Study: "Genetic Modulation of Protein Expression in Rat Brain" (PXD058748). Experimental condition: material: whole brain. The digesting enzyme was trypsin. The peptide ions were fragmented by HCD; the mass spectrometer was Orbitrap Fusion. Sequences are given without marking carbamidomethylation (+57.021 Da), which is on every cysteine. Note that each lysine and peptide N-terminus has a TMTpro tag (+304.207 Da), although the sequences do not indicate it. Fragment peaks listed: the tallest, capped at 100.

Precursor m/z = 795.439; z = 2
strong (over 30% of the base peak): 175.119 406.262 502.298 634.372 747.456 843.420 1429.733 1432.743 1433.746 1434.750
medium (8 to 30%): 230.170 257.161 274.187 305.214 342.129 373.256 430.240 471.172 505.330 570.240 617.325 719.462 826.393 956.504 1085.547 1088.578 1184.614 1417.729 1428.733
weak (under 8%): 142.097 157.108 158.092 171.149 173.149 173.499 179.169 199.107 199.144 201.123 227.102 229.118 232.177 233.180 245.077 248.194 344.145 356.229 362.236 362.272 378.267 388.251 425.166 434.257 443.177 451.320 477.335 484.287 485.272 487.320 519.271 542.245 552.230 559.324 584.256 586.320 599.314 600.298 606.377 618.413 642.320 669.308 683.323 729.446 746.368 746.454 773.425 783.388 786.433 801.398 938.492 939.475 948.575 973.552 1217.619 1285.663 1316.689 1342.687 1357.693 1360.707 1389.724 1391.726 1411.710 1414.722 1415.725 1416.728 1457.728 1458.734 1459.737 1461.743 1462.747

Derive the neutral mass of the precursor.
Using (m/z − 1.00728) × 2, the mass is 1588.863 Da.

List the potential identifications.
TVEIPEDEVVR 99%

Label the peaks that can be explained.
502.30 [y4] | 634.37 [b3] | 747.46 [b4] | 175.12 [y1] | 843.42 [y7] | 406.26 [b1] | 956.50 [y8] | 617.33 [y5] | 471.17 [int. PEDE] | 342.13 [int. PED] | 373.26 [y3] | 505.33 [b2] | 570.24 [int. PEDEV] | 1184.61 [y10] | 257.16 [y2-17] | 1085.55 [y9] | 305.21 [whole tag] | 826.39 [y7-17] | 719.46 [a4] | 1088.58 [b7] | 274.19 [y2] | 606.38 [a3] | 1217.62 [b8] | 158.09 [y1-17] | 378.27 [a1] | 227.10 [int. PE] | 786.43 [precursor-18^2] | 669.31 [int. PEDEVV] | 484.29 [y4-18] | 344.15 [int. DEV] | 229.12 [int. VE] | 245.08 [int. ED] | 477.34 [a2] | 973.55 [b6] | 487.32 [b2-18] | 600.30 [y5-17] | 171.15 [int. VV-28] | 356.23 [y3-17] | 199.11 [int. PE-28] | 1316.69 [b9] | 199.14 [int. VV] | 201.12 [int. VE-28] | 746.37 [y6] | 938.49 [y8-18] | 157.11 [y1-18] | 485.27 [y4-17] | 729.45 [b4-18] | 939.48 [y8-17] | 599.31 [y5-18]